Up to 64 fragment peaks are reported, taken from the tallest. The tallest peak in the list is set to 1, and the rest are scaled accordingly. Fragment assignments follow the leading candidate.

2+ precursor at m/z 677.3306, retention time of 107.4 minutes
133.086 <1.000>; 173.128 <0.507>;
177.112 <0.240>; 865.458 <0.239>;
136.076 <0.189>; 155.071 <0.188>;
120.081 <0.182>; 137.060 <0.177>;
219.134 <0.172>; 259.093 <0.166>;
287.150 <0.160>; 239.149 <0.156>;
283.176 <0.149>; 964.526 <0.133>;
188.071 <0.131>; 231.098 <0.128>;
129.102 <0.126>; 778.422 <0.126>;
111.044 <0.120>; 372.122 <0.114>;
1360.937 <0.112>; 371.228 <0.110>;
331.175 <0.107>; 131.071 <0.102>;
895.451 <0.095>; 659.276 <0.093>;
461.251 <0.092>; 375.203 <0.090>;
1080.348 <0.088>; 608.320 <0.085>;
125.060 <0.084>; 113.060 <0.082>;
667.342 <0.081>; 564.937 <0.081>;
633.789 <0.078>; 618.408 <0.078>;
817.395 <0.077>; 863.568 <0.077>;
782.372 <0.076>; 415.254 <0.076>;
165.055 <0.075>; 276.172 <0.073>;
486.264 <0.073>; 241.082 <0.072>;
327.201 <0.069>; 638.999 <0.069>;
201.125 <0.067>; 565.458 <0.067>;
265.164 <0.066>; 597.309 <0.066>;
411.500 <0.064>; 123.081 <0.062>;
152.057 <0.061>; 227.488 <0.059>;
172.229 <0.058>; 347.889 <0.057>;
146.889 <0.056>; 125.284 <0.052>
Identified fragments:
y3 461.251
y4 608.320
y6 778.422
y7 865.458
y8 964.526
b2 259.093
b2-H2O 241.082
b3-H2O 372.122
a2 231.098
F immonium 120.081
Call: EEMVSGLFKQW
Conf.: very high, 99%
Calculated monoisotopic mass: 1352.6435 Da | Explained intensity: 18% | Cleavages seen: 6 of 10 | Protein match: Aminopeptidase N (ANPEP, P15144) | Precursor neutral mass: 1352.647 Da

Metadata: Biological source: Homo sapiens. The sample: material: primary tumor tissue (rectum); clinical group: rectum adenocarcinoma; extract: HLA class I peptides (W6/32 immunoprecipitation). The peptides were analyzed without enzymatic digestion. The instrument in this experiment was Orbitrap Ascend.